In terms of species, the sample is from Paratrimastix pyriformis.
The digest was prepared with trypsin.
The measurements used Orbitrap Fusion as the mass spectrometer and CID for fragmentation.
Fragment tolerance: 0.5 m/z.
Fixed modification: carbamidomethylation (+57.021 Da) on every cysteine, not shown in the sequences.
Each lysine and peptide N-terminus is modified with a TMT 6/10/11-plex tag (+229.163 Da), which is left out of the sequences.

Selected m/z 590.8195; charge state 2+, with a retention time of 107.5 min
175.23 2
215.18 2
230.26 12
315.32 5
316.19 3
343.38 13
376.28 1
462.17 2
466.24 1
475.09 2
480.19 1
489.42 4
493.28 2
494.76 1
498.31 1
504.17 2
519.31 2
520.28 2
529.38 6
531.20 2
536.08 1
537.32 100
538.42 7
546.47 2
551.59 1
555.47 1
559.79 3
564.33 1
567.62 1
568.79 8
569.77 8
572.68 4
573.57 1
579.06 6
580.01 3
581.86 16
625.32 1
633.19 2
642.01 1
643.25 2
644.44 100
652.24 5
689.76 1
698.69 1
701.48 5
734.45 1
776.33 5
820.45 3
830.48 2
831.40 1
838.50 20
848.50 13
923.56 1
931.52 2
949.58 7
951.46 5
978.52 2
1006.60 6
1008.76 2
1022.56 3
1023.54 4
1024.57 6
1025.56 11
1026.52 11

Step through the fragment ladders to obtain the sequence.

The precursor is at m/z 590.8195, its charge is 2+, and its neutral mass is 1179.624 Da.

Beginning at water plus a proton (19.018), read the y ions from the C-terminus:
y1 175.23: +156.21 = R
y? 537.32: +362.09 = residues not identified by this step
y? 652.24: +114.92 = D
y? 838.50: +186.26 = W
Interval from the last y ion to the full peptide (MH+): 342.13 = L/I with the terminal +229.16

The b-ion series, read from the N-terminus, with a start of 1.007 (one proton):
b1 343.38: +342.37 = L/I with the terminal +229.16
b2 529.38: +186.00 = W
b3 644.44: +115.06 = D
b4 701.48: +57.04 = G
b5 848.50: +147.02 = F
b6 949.58: +101.08 = T
b7 1006.60: +57.02 = G
What remains between the final b ion and the whole peptide (MH+, less water)? 156.02 = R

The spectrum is assigned to LWDGFTGR, calculated mass 1179.624 Da. The ladders do not distinguish L from I.

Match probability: 0.99
Assignments: 175.23 = y1, 343.38 = b1, 529.38 = b2, 537.32 = y5, 538.42 = y5 isotope, 581.86 = p-H2O(2+), 644.44 = b3, 652.24 = y6, 701.48 = b4, 820.45 = y7-H2O, 830.48 = b5-H2O, 831.40 = b5-H2O isotope, 838.50 = y7, 848.50 = b5, 949.58 = b6, 1006.60 = b7